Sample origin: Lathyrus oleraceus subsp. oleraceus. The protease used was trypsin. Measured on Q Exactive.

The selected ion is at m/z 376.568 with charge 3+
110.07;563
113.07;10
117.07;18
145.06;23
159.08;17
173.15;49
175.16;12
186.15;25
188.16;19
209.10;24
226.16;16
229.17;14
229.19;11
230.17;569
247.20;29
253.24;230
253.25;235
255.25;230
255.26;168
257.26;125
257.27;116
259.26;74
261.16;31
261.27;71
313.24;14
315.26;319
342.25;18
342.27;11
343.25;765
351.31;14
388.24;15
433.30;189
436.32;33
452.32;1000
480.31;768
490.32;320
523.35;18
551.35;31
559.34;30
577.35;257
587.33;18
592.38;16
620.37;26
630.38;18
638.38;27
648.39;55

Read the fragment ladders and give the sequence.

The precursor, m/z 376.568 with charge state 3+, has neutral mass 1126.682 Da.

Series: y; read from: C-terminus; start: water plus a proton (19.018):
y2 433.30: +414.28 = a gap that fits G + K(+229.16) (order open)
y3 490.32: +57.02 = G
y4 577.35: +87.03 = S
y5 648.39: +71.04 = A
MH+ minus the last y ion: 479.30 = a gap that fits H + L/I, after taking off the terminal +229.16 (order open)

b series | from N-terminus | start H+ (1.007):
b1 343.25: +342.24 = L/I with the terminal +229.16
b2 480.31: +137.06 = H
b3 551.35: +71.04 = A
b4 638.38: +87.03 = S
Final b -> MH+ less water: 471.30 = a gap that fits K(+229.16) + N (order open)

So far the sequence reads [+229.1629]-LHASG[414.28], with masses in place of the unread parts. L = Leu or Ile.

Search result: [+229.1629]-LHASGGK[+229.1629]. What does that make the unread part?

- GK[+229.1629]: calculated 414.279, observed 414.28
Whole peptide: calculated 1126.686 Da, measured 1126.682.

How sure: 98%
Peaks accounted for:
| m/z | ion |
|---|---|
| 452.32 | a2 |
| 480.31 | b2 |
| 343.25 | b1 |
| 230.17 | cleaved tag |
| 110.07 | Imm-H |
| 490.32 | y3 |
| 315.26 | a1 |
| 577.35 | y4 |
| 433.30 | y2 |
| 648.39 | y5 |
| 551.35 | b3 |
| 559.34 | y4-H2O |
| 638.38 | b4 |
| 620.37 | b4-H2O |
| 209.10 | int HA |
| 145.06 | int SG |
| 117.07 | int SG-CO |
| 630.38 | y5-H2O |
| 523.35 | a3 |
| 159.08 | int AS |